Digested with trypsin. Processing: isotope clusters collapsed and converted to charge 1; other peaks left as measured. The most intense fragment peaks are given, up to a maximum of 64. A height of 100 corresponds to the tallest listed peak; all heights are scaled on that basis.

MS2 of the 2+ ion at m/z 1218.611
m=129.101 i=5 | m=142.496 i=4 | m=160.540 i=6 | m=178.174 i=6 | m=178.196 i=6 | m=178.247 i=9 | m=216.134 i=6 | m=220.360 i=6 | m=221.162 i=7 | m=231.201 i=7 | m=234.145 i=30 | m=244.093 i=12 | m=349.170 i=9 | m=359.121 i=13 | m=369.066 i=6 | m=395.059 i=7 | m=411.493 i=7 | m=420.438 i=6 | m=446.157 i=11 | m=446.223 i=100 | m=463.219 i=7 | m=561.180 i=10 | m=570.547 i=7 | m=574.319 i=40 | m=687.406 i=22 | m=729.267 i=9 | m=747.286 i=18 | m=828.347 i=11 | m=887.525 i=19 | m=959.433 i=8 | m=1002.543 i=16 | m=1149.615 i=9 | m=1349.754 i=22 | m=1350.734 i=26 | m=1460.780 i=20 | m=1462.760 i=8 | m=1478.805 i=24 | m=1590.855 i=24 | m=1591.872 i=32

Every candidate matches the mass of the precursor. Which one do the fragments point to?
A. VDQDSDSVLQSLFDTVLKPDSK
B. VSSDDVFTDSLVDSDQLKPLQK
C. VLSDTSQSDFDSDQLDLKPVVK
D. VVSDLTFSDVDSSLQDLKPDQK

A (VDQDSDSVLQSLFDTVLKPDSK). Per candidate, the matched b and y ions number 12 for A, 0 for B, 0 for C and 0 for D.

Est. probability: 99%
Fragment ions:
- 129.10: y1-H2O
- 216.13: y2-H2O
- 234.15: y2
- 244.09: int. DQ
- 349.17: y3
- 359.12: int. DQD
- 446.22: y4
- 463.22: int. SLFD
- 574.32: y5
- 687.41: y6
- 729.27: b7-H2O
- 747.29: b7
- 828.35: b8-H2O
- 887.53: y8
- 959.43: b9
- 1002.54: y9
- 1149.62: y10
- 1349.75: y12
- 1460.78: y13-NH3
- 1590.86: y14
- 1591.87: y14+i